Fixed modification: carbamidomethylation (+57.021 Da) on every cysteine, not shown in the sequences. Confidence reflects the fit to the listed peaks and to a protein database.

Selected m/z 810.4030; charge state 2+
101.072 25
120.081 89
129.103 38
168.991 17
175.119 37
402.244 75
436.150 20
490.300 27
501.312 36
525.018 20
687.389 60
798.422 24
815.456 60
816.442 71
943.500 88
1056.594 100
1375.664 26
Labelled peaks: 101.072 Imm-Q; 175.119 y1; 402.244 y3; 436.150 b4; 501.312 y4; 687.389 y5; 798.422 y6-17; 815.456 y6; 943.500 y7; 1056.594 y8
Peptide call: SSM[Oxidation]NQLQQWVNLR (high, 99%)
PTMs: oxidation on M3; Formula: C68H110N22O22S; Monoisotopic mass: 1618.7886 Da; Mass error: +1.8 ppm; Intensity explained: 65%; Bond coverage: 8 of 12; Protein match: Pleckstrin homology domain-containing family A member 6 (PLEKHA6, Q9Y2H5); Protein positions: 313-325; Taxon: Homo sapiens

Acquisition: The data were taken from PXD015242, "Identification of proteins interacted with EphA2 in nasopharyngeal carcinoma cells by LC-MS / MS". In terms of species, the sample is from Homo sapiens. Conditions of this sample: strain: 5-8F nasopharyngeal carcinoma cell line; material: cell lysate; health: nasopharyngeal carcinoma; extract: anti-EphA2 co-immunoprecipitate, SDS-PAGE in-gel tryptic digest. Proteins were subjected to digestion with trypsin. Instrument: Q Exactive (fragmentation by HCD).